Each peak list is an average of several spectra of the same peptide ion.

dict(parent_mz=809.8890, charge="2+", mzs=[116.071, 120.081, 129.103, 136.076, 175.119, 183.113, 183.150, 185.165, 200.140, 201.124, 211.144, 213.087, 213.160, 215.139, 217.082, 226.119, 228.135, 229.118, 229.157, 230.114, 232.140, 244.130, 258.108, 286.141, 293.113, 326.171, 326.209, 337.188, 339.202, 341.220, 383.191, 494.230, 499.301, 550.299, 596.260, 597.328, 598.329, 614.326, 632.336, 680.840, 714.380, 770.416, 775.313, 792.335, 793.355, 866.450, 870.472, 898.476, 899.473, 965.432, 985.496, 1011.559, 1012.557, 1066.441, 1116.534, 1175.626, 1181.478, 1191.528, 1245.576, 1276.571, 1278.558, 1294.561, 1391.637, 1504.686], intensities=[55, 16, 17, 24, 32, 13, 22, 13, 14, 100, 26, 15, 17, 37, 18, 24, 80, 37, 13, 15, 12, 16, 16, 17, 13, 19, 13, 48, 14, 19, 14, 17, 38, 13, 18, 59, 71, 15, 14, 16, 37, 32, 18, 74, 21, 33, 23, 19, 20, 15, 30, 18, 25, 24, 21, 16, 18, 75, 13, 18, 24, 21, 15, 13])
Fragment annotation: 228.135 [b2], 1191.528 [y10], 175.119 [y1], 1278.558 [y11], 341.220 [b3], 120.081 [imm F], 1391.637 [y12], 965.432 [y8], 200.140 [a2], 550.299 [y4]
Proposed peptide: LNLSPEANDDFLDR
How sure: 90%
Lower-ranked matches: none close
PTMs: none | Molecular formula: C69H107N19O26 | Monoisotopic mass: 1617.7635 Da | Share of listed intensity explained: 18% | Bond coverage: 6 of 13 | Source protein: Inner membrane protein YeeR (yeeR, P76361)

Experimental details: Sample organism: Escherichia coli. Fragment ions were generated by HCD.